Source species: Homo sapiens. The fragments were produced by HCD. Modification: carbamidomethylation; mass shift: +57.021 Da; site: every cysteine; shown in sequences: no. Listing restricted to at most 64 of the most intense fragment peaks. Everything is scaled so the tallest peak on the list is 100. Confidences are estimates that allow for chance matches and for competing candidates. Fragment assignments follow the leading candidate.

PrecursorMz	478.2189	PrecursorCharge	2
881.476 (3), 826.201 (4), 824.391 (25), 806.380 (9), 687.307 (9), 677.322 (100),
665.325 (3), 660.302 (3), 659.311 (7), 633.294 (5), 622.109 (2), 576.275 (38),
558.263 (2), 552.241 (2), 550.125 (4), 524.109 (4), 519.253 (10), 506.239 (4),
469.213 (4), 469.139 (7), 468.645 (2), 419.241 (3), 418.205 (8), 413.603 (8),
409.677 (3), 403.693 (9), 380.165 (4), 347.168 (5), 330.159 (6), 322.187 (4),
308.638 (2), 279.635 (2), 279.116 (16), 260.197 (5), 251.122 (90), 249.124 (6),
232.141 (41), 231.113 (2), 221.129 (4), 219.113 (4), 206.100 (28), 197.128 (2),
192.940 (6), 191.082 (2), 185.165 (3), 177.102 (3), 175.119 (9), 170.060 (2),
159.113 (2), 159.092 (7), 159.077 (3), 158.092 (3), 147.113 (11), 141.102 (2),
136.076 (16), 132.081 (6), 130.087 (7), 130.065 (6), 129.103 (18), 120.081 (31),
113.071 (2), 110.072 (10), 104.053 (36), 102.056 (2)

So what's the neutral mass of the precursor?
With 1.00728 as the proton mass, (m/z − 1.00728) × 2 = 954.423 Da.

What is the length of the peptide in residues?
Length: 9 residues.

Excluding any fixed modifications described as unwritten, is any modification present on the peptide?
No modification to report.

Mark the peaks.
104.05 -> M immonium, 120.08 -> F immonium, 158.09 -> y1-NH3+, 159.08 -> int TG, 175.12 -> y1+, 221.13 -> int FT-CO, 231.11 -> int FT-H2O, 232.14 -> y2+, 249.12 -> int FT, 251.12 -> a2+, 279.12 -> b2+, 279.64 -> y6-H2O++, 330.16 -> y7-H2O++, 347.17 -> y3+, 380.17 -> b3+, 403.69 -> y8-H2O++, 418.21 -> y4+, 469.21 -> precursor-H2O++, 519.25 -> y5+, 558.26 -> y6-H2O+, 576.28 -> y6+, 659.31 -> y7-H2O+, 660.30 -> y7-NH3+, 677.32 -> y7+, 806.38 -> y8-H2O+, 824.39 -> y8+

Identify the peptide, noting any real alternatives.
MFTGTADGR
Confidence: near certain, 99%
Other possibilities: nothing close